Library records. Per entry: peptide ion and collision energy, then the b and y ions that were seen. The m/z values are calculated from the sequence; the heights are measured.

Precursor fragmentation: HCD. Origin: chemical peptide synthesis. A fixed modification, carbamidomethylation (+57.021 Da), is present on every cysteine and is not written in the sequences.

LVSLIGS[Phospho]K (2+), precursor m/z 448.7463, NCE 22
213.160;46% "b2"
300.192;5% "b3"
342.670;1% "y6^2"
371.133;4% "y3"
392.204;1% "y7^2"
413.276;2% "b4"
484.217;7% "y4"
526.360;1% "b5"
597.301;5% "y5"
684.333;100% "y6"
783.401;8% "y7"

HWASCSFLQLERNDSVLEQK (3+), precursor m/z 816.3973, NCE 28
147.113;9% "y1"
275.171;18% "y2"
324.146;59% "b2"
395.183;5% "b3"
404.214;5% "y3"
517.298;9% "y4"
703.398;5% "y6"
872.897;9% "b14^2"
903.473;5% "y15^2"
916.413;9% "b15^2"
965.947;14% "b16^2"
983.489;5% "y16^2"
1022.489;18% "b17^2"
1027.005;23% "y17^2"
1062.523;100% "y18^2"
1087.010;27% "b18^2"
1151.039;9% "b19^2"
1155.563;45% "y19^2"

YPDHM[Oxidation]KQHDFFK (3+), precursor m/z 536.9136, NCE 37
147.113;100% "y1"
221.128;9% "y3^2"
261.123;12% "b2"
294.181;45% "y2"
347.171;11% "y5^2"
376.150;8% "b3"
441.250;34% "y3"
458.703;4% "b7^2"
513.209;8% "b4"
527.232;6% "b8^2"
548.766;7% "y8^2"
556.277;29% "y4"
617.295;27% "y9^2"
658.280;7% "b10^2"
674.809;19% "y10^2"
693.336;35% "y5"
723.335;22% "y11^2"
821.394;29% "y6"
949.489;19% "y7"
1096.524;4% "y8"

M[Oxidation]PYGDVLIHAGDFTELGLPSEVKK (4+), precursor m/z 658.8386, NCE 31
147.113;10% "y1"
245.095;9% "b2"
275.208;10% "y2"
344.205;40% "y6^2"
400.747;3% "y7^2"
408.159;8% "b3"
429.258;2% "y8^2"
485.800;3% "y9^2"
503.319;3% "y4"
521.755;2% "b9^2"
557.273;2% "b10^2"
580.207;2% "b5"
585.784;2% "b11^2"
590.351;10% "y5"
614.332;1% "y17^3"
643.298;11% "b12^2"
679.276;3% "b6"
687.404;100% "y6"
716.832;7% "b13^2"
767.356;10% "b14^2"
795.922;1% "y15^2"
831.877;33% "b15^2"
857.509;30% "y8"
864.452;3% "y16^2"
888.419;4% "b16^2"
905.444;3% "b8"
916.930;12% "b17^2"
970.593;6% "y9"
1042.503;2% "b9"
1084.583;2% "y20^2"
1099.636;2% "y10"